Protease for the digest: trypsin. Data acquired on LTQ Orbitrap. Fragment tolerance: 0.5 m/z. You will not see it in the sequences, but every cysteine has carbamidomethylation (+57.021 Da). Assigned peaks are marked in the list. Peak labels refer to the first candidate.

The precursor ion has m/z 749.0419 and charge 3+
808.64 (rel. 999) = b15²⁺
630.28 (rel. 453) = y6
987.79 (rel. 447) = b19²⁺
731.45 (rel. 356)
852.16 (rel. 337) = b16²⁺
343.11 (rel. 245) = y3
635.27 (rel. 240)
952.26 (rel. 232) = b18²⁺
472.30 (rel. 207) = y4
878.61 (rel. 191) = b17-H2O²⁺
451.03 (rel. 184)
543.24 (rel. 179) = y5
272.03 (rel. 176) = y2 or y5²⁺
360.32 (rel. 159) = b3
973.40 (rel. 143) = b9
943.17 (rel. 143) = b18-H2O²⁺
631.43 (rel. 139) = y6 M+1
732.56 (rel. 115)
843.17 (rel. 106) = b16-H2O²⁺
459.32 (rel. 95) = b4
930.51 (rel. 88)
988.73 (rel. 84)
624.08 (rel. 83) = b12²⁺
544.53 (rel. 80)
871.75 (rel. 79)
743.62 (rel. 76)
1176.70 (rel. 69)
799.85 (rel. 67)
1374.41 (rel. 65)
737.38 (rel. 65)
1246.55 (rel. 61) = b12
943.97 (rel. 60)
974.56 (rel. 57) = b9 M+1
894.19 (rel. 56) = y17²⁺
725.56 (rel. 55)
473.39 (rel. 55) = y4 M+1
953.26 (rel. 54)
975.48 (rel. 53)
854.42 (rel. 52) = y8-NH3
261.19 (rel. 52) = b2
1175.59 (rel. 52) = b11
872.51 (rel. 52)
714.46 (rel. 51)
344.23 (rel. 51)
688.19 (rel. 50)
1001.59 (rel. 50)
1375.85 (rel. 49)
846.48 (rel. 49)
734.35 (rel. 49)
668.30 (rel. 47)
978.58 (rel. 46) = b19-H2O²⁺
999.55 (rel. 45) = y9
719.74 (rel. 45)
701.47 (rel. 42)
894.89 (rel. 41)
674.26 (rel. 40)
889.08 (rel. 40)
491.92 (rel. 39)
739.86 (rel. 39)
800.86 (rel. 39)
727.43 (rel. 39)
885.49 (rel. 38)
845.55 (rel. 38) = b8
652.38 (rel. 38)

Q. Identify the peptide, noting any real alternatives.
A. M(+15.99)LVVGSELQSDAQQLSAEAPR (very strong)

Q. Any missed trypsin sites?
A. Zero.

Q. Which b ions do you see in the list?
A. b2, b3, b4, b8, b9, b11, b12, b15, b16, b18 and b19.